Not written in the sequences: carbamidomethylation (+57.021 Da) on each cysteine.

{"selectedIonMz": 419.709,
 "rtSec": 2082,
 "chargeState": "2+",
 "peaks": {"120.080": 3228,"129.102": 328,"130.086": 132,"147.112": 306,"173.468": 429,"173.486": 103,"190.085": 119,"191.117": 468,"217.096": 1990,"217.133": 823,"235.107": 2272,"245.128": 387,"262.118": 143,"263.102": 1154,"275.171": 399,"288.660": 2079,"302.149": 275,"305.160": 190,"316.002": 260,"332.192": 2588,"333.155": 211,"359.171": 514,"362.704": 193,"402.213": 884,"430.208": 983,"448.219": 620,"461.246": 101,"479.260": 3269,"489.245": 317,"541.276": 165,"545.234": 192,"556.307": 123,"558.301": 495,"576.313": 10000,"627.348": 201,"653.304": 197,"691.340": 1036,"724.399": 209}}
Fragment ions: {"y1 +K": 147.112, "y3 +GA": 275.171, "y4 +G": 332.192, "y5 +F": 479.260, "y6 +P": 576.313, "y6 2+": 288.660, "y7 +D": 691.340, "b2 +FD": 263.102, "y1-H2O": 129.102, "y1-NH3": 130.086, "a2": 235.107, "internal PF-CO": 217.133, "internal PF": 245.128, "internal FGG": 262.118, "internal PFG": 302.149, "internal FGGA": 333.155, "internal PFGG": 359.171, "internal PFGGA": 430.208, "immonium F": 120.080}
Peptide call: FDPFGGAK
Confidence: secure
Modified residues: none; Chemical formula: C40H55N9O11; Monoisotopic mass: 837.4021 Da; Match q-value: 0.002; Protein match: Transaltion initiation factor (sce3, B6K480); Order taken from the database: G6-A7

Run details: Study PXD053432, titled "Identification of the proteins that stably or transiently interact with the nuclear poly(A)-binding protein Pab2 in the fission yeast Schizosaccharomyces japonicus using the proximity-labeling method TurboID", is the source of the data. Source species: Schizosaccharomyces japonicus. The study asks which proteins stably or transiently associate with the nuclear poly(A)-binding protein Pab2 in fission yeast Schizosaccharomyces japonicus, as part of work on Pab2's role in centromeric heterochromatin. Biotinylated proteins from a strain expressing Pab2-TurboID were compared with those from the untagged parental strain. Sample details: material: vegetative cells; genotype: Pab2-TurboID fusion; treatment: bait: Pab2-TurboID proximity labeling; extract: streptavidin enrichment of biotinylated proteins. Proteins were subjected to digestion with trypsin. Acquisition details: instrument Orbitrap Fusion, fragmentation HCD.